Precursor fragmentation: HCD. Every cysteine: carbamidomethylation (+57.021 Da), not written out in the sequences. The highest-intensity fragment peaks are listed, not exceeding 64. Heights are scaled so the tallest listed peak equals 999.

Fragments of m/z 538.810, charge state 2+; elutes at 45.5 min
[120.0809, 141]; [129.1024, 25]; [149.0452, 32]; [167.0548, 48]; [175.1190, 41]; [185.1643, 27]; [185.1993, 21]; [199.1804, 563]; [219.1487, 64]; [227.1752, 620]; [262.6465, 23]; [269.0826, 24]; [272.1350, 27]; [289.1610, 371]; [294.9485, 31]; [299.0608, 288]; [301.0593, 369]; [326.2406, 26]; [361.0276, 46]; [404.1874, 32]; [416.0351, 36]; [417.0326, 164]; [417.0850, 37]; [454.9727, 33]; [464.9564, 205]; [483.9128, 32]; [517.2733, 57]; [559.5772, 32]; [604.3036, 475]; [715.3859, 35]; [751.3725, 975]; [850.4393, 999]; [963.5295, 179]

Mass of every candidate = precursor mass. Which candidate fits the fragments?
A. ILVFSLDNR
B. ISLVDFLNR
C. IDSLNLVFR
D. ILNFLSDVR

Option: A; peptide: ILVFSLDNR. b and y ion matches: 10 for A, 3 for B, 2 for C and 4 for D.

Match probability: 99%
Peaks accounted for: 850.4393 (y7), 751.3725 (y6), 227.1752 (b2), 199.1804 (a2), 604.3036 (y5), 289.1610 (y2), 963.5295 (y8), 120.0809 (imm. F), 517.2733 (y4), 175.1190 (y1), 404.1874 (y3), 272.1350 (y2-NH3), 326.2406 (b3)